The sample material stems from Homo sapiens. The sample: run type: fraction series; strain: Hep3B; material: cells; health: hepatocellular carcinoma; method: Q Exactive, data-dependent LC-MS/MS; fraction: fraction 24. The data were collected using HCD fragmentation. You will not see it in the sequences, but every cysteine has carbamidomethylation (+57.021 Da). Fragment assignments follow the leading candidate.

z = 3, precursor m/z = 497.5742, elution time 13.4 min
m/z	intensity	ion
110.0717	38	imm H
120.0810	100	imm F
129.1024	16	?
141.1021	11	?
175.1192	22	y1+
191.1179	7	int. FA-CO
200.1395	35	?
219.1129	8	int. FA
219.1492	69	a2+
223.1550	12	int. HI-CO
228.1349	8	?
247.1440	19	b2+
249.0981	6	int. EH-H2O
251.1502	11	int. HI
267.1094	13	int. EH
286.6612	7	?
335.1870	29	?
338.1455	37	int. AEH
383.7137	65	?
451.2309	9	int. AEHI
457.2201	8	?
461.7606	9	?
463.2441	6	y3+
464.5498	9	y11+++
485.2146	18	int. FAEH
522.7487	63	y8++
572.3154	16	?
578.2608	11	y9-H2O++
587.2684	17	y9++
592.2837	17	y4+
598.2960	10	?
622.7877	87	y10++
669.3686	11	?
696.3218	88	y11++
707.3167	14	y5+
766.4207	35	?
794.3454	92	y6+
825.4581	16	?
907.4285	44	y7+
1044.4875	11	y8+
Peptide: VFAEHISDECKR
ID confidence: very high, 99%
Formula: C63H99N19O21S
Calculated monoisotopic mass: 1489.6984 Da
Error: +1.6 ppm
Bonds covered: 10 of 11
Taxon: Homo sapiens
Precursor neutral mass: 1489.701 Da